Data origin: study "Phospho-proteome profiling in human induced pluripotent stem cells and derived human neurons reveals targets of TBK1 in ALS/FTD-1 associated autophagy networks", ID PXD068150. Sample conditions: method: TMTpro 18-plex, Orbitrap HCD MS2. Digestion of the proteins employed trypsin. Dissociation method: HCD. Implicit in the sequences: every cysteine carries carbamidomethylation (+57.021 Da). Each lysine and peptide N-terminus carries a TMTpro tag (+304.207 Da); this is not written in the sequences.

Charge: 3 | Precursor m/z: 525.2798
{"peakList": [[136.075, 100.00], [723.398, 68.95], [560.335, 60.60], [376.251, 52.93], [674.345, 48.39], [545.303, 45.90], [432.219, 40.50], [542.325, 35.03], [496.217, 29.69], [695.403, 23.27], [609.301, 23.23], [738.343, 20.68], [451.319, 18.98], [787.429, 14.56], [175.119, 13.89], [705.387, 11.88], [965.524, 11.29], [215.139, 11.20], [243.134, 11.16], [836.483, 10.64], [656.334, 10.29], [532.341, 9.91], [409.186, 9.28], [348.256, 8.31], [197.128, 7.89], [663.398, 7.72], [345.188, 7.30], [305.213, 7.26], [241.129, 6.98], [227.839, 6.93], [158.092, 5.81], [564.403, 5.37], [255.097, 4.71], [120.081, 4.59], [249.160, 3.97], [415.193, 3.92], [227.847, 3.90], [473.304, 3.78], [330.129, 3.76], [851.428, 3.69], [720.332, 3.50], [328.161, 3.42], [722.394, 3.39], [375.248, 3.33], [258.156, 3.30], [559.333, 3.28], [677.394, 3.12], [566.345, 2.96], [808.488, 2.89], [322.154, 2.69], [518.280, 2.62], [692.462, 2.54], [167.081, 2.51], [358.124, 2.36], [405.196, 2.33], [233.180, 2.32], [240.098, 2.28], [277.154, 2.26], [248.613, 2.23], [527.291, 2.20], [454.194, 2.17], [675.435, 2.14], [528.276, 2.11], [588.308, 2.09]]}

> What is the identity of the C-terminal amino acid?
Residue: arginine (R).

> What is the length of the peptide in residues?
11 amino acid residues.

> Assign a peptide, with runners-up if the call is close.
APSYLEISSM(ox)R - 0.99

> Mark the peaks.
175.119 y1, 322.154 y2, 409.186 y3, 496.217 y4, 248.613 y4^2+, 609.301 y5, 738.343 y6, 851.428 y7, 376.251 b1, 473.304 b2, 560.335 b3, 723.398 b4, 836.483 b5, 965.524 b6, 158.092 y1-17, 258.156 y2-64, 345.188 y3-64, 432.219 y4-64, 240.098 y4-17^2+, 545.303 y5-64, 674.345 y6-64, 720.332 y6-18, 787.429 y7-64, 542.325 b3-18, 705.387 b4-18, 348.256 a1, 532.341 a3, 695.403 a4, 808.488 a5, 215.139 int LE-28, 243.134 int LE, 249.160 int YL-28, 277.154 int YL, 136.075 immonium Y, 305.213 cleaved tag

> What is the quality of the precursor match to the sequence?
The expected m/z is 525.2787, making the error +2.1 ppm.

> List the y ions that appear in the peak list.
y1, y2, y3, y4, y5, y6 and y7.